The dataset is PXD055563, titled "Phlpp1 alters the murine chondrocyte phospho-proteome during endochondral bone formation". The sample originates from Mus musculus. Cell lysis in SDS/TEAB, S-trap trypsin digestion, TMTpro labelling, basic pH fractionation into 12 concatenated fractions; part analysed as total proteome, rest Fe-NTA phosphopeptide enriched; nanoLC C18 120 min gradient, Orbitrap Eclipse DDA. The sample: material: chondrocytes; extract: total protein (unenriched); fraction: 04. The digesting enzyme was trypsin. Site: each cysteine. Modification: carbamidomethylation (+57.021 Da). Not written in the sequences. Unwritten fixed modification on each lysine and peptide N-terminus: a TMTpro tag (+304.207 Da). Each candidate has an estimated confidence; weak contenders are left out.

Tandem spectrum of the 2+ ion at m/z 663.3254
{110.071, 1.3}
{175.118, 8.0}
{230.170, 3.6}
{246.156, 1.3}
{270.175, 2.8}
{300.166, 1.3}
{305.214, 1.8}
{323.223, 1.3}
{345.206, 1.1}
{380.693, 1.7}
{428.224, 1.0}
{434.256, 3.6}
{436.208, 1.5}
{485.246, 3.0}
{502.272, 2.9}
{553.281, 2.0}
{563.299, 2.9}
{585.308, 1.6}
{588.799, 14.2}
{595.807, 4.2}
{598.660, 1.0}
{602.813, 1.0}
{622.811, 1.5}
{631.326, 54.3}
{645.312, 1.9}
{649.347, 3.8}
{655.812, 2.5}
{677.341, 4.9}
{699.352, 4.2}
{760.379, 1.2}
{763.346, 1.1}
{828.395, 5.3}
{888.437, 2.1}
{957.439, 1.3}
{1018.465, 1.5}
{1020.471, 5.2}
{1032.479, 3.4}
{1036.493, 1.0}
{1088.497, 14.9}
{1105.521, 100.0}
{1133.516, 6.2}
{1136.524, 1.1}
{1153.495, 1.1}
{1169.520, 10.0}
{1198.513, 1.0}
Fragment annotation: y1 175.12 | y2 246.16 | tag ion 305.21 | b1 434.26 | y4-NH3 485.25 | y4 502.27 | b2 563.30 | y5-CH4SO 585.31 | prec-CH4SO^2+ 631.33 | a3 649.35 | b3 677.34 | y6-CH4SO 699.35 | b4-CH4SO 760.38 | y6 763.35 | y7-CH4SO 828.40 | b5-CH4SO 888.44 | b7-H2O 1133.52
Likeliest peptide: EENM[+15.9949]QQAR [90%]
Modifications: oxidation on M4 | Calculated mass: 1324.6366 Da | Intensity explained: 37% | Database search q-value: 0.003 | Protein: Gamma-taxilin (Txlng, Q8BHN1) | Residues: 224-231 | Neutral mass: 1324.636 Da